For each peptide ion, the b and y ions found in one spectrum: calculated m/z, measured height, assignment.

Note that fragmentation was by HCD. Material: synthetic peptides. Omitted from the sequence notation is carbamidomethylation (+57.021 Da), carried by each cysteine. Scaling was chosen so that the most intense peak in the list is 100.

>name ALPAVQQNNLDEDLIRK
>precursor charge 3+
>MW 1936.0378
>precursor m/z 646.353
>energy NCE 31
147.113 -> 24 y1 | 185.128 -> 62 b2 | 265.195 -> 12 y4++ | 282.181 -> 8 b3 | 303.214 -> 27 y2 | 322.708 -> 9 y5++ | 353.218 -> 6 b4 | 387.229 -> 16 y6++
416.298 -> 23 y3 | 444.743 -> 18 y7++ | 452.287 -> 4 b5 | 501.285 -> 7 y8++ | 529.382 -> 32 y4 | 615.328 -> 9 y10++ | 644.409 -> 30 y5 | 679.357 -> 27 y11++
743.386 -> 37 y12++ | 773.452 -> 55 y6 | 792.921 -> 63 y13++ | 828.439 -> 43 y14++ | 876.966 -> 100 y15++ | 888.479 -> 91 y7 | 1001.563 -> 21 y8 | 1115.605 -> 14 y9
1164.601 -> 1 b11 | 1229.648 -> 19 y10 | 1357.707 -> 13 y11 | 1485.766 -> 6 y12

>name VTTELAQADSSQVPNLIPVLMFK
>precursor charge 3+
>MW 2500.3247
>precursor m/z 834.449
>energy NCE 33
147.113 -> 10 y1 | 201.123 -> 16 b2 | 294.181 -> 12 y2 | 367.717 -> 3 y6++ | 424.259 -> 2 y7++ | 425.222 -> 8 y3 | 431.214 -> 5 b4 | 538.306 -> 13 y4
544.298 -> 9 b5 | 586.349 -> 13 y10++ | 615.335 -> 10 b6 | 734.427 -> 100 y6 | 743.393 -> 9 b7 | 814.430 -> 10 b8 | 847.511 -> 15 y7 | 929.457 -> 7 b9
960.595 -> 11 y8 | 1074.638 -> 9 y9 | 1103.521 -> 2 b11 | 1171.691 -> 75 y10 | 1231.580 -> 6 b12 | 1270.759 -> 3 y11 | 1330.649 -> 3 b13

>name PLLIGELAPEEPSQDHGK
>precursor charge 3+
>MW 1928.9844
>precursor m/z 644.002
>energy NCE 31
147.113 -> 19 y1 | 204.134 -> 12 y2 | 211.144 -> 66 b2 | 324.228 -> 52 b3 | 336.159 -> 1 y6++ | 341.193 -> 22 y3 | 384.685 -> 32 y7++ | 437.312 -> 14 b4
449.207 -> 3 y8++ | 456.220 -> 3 y4 | 494.334 -> 7 b5 | 562.254 -> 74 y10++ | 584.279 -> 6 y5 | 597.773 -> 5 y11++ | 623.376 -> 47 b6 | 671.311 -> 9 y6
736.460 -> 20 b7 | 747.347 -> 1 y14++ | 768.363 -> 100 y7 | 803.889 -> 1 y15++ | 807.497 -> 16 b8 | 860.431 -> 2 y16++ | 892.447 -> 1 b17++ | 897.406 -> 21 y8
916.973 -> 3 y17++ | 1026.449 -> 19 y9 | 1033.593 -> 2 b10 | 1123.501 -> 63 y10 | 1162.635 -> 2 b11 | 1194.539 -> 13 y11 | 1493.687 -> 1 y14

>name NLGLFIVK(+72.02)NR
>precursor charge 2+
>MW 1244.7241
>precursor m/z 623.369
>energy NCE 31
175.119 -> 20 y1 | 228.134 -> 100 b2 | 285.156 -> 77 b3 | 289.162 -> 13 y2 | 351.219 -> 1 y5++ | 398.240 -> 12 b4 | 424.753 -> 2 y6++ | 479.292 -> 1 b8++
489.278 -> 27 y3 | 536.313 -> 1 b9++ | 545.308 -> 5 b5 | 566.348 -> 1 y9++ | 588.346 -> 54 y4 | 658.392 -> 1 b6 | 701.430 -> 53 y5 | 848.499 -> 100 y6
961.583 -> 21 y7 | 1018.604 -> 96 y8 | 1131.688 -> 3 y9

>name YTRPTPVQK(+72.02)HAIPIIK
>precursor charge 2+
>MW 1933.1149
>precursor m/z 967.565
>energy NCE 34
147.113 -> 22 y1 | 260.197 -> 48 y2 | 373.281 -> 8 y3 | 421.219 -> 9 b3 | 470.334 -> 100 y4 | 572.311 -> 11 b9++ | 640.841 -> 52 b10++ | 676.359 -> 75 b11++
732.902 -> 35 b12++ | 815.441 -> 7 b7 | 837.970 -> 10 b14++ | 943.500 -> 11 b8 | 1143.616 -> 34 b9 | 1351.712 -> 19 b11 | 1464.796 -> 36 b12

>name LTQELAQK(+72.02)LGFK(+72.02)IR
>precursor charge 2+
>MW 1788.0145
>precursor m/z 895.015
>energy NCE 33
175.119 -> 50 y1 | 215.139 -> 18 b2 | 288.203 -> 30 y2 | 343.198 -> 13 b3 | 472.240 -> 19 b4 | 488.319 -> 23 y3 | 635.388 -> 18 y4 | 692.409 -> 95 y5
805.493 -> 82 y6 | 1005.609 -> 48 y7 | 1133.668 -> 56 y8 | 1204.705 -> 100 y9 | 1317.789 -> 39 y10 | 1446.832 -> 21 y11

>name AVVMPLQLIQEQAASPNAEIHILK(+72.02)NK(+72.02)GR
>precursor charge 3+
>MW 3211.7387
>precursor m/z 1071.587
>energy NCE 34
171.113 -> 85 b2 | 175.119 -> 50 y1 | 232.140 -> 13 y2 | 270.181 -> 100 b3 | 432.257 -> 13 y3 | 546.299 -> 22 y4 | 746.416 -> 27 y5 | 817.455 -> 17 y13++
859.500 -> 43 y6 | 972.584 -> 26 y7 | 1109.643 -> 39 y8 | 1633.902 -> 27 y13 | 1720.934 -> 18 y14 | 1791.971 -> 16 y15

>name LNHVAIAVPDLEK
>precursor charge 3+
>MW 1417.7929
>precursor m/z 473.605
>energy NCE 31
147.113 -> 46 y1 | 228.134 -> 14 b2 | 276.155 -> 18 y2 | 301.163 -> 54 y5++ | 365.193 -> 27 b3 | 389.239 -> 30 y3 | 458.274 -> 4 b9++ | 464.262 -> 26 b4
478.277 -> 8 y9++ | 504.266 -> 21 y4 | 535.299 -> 22 b5 | 596.340 -> 45 y11++ | 601.319 -> 100 y5 | 648.383 -> 30 b6 | 700.388 -> 12 y6 | 719.420 -> 67 b7
771.425 -> 5 y7 | 818.488 -> 7 b8

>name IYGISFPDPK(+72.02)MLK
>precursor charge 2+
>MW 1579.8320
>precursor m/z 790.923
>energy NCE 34
147.113 -> 4 y1 | 260.197 -> 3 y2 | 277.155 -> 27 b2 | 334.176 -> 52 b3 | 391.237 -> 7 y3 | 447.260 -> 2 b4 | 450.747 -> 4 y7++ | 534.292 -> 1 b5
591.353 -> 2 y4 | 688.406 -> 100 y5 | 803.433 -> 5 y6 | 900.486 -> 51 y7 | 1047.554 -> 15 y8 | 1134.586 -> 37 y9 | 1247.670 -> 3 y10 | 1304.692 -> 19 y11
1467.755 -> 2 y12

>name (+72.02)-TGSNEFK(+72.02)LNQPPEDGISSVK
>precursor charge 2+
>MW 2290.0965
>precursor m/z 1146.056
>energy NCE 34
147.113 -> 9 y1 | 174.076 -> 3 b1 | 231.098 -> 3 b2 | 246.181 -> 4 y2 | 318.130 -> 7 b3 | 333.213 -> 4 y3 | 420.245 -> 21 y4 | 432.173 -> 8 b4
533.329 -> 2 y5 | 561.215 -> 73 b5 | 590.351 -> 25 y6 | 705.378 -> 8 y7 | 708.284 -> 13 b6 | 834.420 -> 3 y8 | 908.400 -> 4 b7 | 931.473 -> 18 y9
1028.526 -> 100 y10 | 1263.585 -> 2 b10 | 1270.627 -> 8 y12 | 1383.711 -> 5 y13

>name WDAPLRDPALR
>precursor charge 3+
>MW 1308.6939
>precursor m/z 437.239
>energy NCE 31
175.119 -> 25 y1 | 228.650 -> 2 y4++ | 288.203 -> 5 y2 | 302.114 -> 8 b2 | 359.240 -> 2 y3 | 364.214 -> 2 y6++ | 420.756 -> 4 y7++ | 427.711 -> 1 b7++
456.293 -> 73 y4 | 469.283 -> 39 y8++ | 504.801 -> 72 y9++ | 562.315 -> 100 y10++ | 568.298 -> 1 b10++ | 571.320 -> 5 y5